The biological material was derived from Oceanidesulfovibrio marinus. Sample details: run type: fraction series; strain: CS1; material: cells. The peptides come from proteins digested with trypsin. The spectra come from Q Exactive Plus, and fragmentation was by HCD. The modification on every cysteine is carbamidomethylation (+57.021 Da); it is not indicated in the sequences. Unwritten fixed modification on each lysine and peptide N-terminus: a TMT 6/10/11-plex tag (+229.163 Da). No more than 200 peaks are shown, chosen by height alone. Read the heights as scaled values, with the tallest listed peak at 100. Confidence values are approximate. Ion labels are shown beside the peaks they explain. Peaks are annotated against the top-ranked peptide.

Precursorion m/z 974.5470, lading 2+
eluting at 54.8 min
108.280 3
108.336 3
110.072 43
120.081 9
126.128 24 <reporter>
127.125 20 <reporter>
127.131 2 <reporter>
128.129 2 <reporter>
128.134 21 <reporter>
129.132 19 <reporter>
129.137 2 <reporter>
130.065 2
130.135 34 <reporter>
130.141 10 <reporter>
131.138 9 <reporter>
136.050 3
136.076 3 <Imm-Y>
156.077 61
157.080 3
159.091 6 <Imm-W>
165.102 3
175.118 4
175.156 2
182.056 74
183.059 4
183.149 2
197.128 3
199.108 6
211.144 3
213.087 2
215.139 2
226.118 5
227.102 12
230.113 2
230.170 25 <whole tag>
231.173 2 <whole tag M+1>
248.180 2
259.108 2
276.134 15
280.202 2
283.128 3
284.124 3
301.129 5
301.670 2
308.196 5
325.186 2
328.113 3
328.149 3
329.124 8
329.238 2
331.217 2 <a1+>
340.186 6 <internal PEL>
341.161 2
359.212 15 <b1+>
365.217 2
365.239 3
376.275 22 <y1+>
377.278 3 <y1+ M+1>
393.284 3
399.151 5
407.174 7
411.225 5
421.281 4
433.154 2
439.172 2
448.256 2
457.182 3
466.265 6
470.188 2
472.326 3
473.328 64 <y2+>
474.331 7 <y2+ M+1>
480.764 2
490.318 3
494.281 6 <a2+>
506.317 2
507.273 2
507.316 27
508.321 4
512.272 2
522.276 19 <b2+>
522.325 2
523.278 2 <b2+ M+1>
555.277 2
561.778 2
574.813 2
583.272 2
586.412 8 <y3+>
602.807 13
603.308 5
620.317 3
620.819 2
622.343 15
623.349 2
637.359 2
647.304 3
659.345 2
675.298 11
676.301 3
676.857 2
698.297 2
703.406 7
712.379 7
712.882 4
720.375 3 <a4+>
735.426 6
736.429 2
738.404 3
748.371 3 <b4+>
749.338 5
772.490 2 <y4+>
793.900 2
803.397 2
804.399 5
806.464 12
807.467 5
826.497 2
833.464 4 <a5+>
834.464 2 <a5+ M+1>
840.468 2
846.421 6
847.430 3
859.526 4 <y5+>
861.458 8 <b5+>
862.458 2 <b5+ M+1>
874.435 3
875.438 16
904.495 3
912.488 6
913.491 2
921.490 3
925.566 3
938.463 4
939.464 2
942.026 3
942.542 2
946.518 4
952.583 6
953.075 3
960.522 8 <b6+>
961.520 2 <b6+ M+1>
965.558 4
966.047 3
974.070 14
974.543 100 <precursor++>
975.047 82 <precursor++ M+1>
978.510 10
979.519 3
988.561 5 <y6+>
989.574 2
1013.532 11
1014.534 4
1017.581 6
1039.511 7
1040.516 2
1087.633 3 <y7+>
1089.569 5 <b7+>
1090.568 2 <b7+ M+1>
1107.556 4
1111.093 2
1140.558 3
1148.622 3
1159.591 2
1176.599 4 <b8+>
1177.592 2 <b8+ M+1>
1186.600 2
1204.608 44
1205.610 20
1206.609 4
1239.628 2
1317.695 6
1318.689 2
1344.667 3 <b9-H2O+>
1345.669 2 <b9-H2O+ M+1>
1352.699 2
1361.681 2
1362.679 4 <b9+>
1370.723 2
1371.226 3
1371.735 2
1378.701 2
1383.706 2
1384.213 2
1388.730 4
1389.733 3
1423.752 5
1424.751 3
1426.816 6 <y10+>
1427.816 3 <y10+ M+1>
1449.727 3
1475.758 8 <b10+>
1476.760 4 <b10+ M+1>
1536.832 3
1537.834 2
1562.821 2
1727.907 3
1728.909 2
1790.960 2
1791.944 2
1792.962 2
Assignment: EYPELVESWLPK
Estimated confidence: almost certain, 99%
Formula: C87[13C]8H144N16[15N]2O25
Theoretical neutral mass: 1947.0759 Da
Precursor mass error: +1.8 ppm
Bonds covered: 10 of 11